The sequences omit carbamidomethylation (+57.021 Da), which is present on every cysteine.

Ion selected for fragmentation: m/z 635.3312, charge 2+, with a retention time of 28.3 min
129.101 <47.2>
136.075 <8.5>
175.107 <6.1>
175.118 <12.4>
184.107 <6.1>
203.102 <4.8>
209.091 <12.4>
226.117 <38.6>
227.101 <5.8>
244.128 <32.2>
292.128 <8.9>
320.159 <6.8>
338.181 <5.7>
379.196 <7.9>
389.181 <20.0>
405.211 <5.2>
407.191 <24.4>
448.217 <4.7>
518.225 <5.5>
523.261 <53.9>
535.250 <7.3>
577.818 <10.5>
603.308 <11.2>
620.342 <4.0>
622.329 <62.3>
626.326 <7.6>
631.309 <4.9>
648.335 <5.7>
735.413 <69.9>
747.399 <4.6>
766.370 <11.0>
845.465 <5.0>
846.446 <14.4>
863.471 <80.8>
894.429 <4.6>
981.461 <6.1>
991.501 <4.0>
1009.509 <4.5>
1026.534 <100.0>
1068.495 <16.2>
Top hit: DKYQLVGQYR
Posterior probability: 0.99
Molecular formula: C57H88N16O17
Explained intensity: 81%
Backbone bonds with an ion: 8 of 9
Neutral mass: 1268.648 Da
Peak labels:
136.08 → Y immonium
175.12 → y1
226.12 → b2-H2O
227.10 → b2-NH3
244.13 → b2
292.13 → internal YQ
338.18 → y2
379.20 → a3
389.18 → b3-H2O
405.21 → internal YQL
407.19 → b3
448.22 → internal VGQY
518.23 → b4-NH3
523.26 → y4
535.25 → b4
577.82 → y9(2+)
620.34 → a5
622.33 → y5
626.33 → prec-H2O(2+)
631.31 → b5-NH3
648.34 → b5
735.41 → y6
747.40 → b6
846.45 → y7-NH3
863.47 → y7
1009.51 → y8-NH3
1026.53 → y8

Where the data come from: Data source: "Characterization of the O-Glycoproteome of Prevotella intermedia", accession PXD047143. The sample originates from Prevotella intermedia ATCC 25611 = DSM 20706. Sample conditions: strain: ATCC 25611. Digestion was done with trypsin. The instrument was Orbitrap Fusion Lumos.